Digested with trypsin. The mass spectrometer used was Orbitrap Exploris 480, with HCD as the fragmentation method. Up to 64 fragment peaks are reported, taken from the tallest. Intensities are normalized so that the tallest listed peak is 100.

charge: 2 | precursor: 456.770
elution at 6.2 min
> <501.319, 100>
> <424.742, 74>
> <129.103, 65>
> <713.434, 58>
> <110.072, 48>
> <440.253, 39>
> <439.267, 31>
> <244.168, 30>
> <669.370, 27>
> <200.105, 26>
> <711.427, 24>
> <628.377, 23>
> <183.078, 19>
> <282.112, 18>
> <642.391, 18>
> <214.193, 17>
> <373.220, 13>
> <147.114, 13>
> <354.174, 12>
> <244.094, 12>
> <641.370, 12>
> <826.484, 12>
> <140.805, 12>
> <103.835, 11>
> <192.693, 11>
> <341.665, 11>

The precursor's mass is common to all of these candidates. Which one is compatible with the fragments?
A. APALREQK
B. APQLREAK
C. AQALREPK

Candidate C.

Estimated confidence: almost certain
Peak identities:
m/z 129.103: y1-H2O
m/z 147.114: y1
m/z 183.078: b2-NH3
m/z 200.105: b2
m/z 244.168: y2
m/z 642.391: y5
m/z 669.370: b6
m/z 713.434: y6